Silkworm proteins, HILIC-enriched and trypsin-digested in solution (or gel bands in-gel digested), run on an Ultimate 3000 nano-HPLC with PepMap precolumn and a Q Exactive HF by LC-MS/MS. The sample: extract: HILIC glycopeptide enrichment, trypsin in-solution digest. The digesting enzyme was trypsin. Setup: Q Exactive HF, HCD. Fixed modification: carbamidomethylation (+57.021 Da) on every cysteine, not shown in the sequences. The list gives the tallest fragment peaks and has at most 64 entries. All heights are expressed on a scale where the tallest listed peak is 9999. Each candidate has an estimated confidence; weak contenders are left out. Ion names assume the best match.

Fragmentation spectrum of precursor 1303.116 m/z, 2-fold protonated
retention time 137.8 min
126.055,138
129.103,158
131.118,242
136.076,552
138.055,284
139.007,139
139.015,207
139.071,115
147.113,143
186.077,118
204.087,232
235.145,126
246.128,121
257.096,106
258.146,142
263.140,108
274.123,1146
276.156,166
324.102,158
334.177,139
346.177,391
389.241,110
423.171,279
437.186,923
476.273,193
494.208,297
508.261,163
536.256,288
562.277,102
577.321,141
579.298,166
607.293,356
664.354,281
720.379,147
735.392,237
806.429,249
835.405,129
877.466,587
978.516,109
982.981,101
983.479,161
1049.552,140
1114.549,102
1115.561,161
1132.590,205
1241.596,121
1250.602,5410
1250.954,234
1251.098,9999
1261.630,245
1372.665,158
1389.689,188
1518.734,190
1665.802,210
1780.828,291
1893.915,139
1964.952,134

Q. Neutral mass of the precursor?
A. The calculation (m/z − 1.00728) × 2 returns 2604.217 Da.

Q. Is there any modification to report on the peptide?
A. Modifications to report: none.

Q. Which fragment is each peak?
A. 129.103 is y1-H2O | 136.076 is Imm-Y | 147.113 is y1 | 246.128 is a2 | 258.146 is y2-H2O | 274.123 is b2 | 276.156 is y2 | 334.177 is internal YVA | 389.241 is y3 | 423.171 is internal CYV | 437.186 is b3 | 476.273 is y4 | 494.208 is internal CYVA | 508.261 is a4 | 536.256 is b4 | 577.321 is y5 | 579.298 is a5 | 607.293 is b5 | 664.354 is y6 | 720.379 is b6 | 735.392 is y7 | 806.429 is y8 | 835.405 is b7 | 877.466 is y9 | 978.516 is y10

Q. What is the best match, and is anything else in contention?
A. LCYVALDFEQEMQTAAASTSLEK
Assignment confidence: confident

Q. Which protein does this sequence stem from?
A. Actin, muscle-type A2 (P07837), residues 217 to 239.

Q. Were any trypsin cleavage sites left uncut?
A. Zero.

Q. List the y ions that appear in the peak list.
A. y1, y2, y3, y4, y5, y6, y7, y8, y9 and y10.